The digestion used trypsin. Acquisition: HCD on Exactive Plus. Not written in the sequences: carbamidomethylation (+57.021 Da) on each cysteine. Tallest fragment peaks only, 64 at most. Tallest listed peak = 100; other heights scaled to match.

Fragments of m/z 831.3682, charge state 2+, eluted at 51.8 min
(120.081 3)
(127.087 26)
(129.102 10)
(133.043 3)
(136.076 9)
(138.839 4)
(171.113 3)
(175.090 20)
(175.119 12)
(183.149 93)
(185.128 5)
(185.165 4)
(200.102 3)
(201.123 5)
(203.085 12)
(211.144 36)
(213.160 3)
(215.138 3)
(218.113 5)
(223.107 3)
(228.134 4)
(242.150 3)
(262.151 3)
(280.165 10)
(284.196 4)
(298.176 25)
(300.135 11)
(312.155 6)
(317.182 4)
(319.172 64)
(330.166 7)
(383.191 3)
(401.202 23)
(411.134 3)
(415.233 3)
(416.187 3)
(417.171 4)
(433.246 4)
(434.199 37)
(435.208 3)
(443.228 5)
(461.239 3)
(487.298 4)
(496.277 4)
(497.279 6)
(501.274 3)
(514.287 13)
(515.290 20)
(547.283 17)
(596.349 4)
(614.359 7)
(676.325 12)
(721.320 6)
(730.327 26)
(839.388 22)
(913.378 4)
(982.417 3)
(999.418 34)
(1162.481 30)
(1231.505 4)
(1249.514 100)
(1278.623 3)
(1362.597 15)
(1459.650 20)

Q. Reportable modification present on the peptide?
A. Yes: deamidation on N11.

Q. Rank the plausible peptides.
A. AMPISYCYEIN[Deamidated]GSR [99%]

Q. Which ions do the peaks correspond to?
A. y10 (1249.514); int. PI-CO (183.149); y3 (319.172); y4 (434.199); int. PI (211.144); y8 (999.418); y9 (1162.481); y12^2 (730.327); int. PIS (298.176); y7 (839.388); a2 (175.090); y12 (1459.650); y5 (547.283); y11 (1362.597); b2 (203.085); y6 (676.325); y1 (175.119); b3 (300.135); int. PIS-H2O (280.165); imm(Y) (136.076); y12-H2O^2 (721.320); int. IS (201.123); y10-H2O (1231.505); y4-NH3 (417.171); imm(C(cam)) (133.043); int. PISY (461.239); int. SYC (411.134); y4-H2O (416.187); y2 (262.151)

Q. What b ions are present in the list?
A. b2 and b3.

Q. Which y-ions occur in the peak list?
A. y1, y2, y3, y4, y5, y6, y7, y8, y9, y10, y11 and y12.

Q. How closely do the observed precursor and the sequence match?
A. The m/z should be 831.3685 in theory, so the error is -0.4 ppm.

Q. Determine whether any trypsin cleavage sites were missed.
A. No.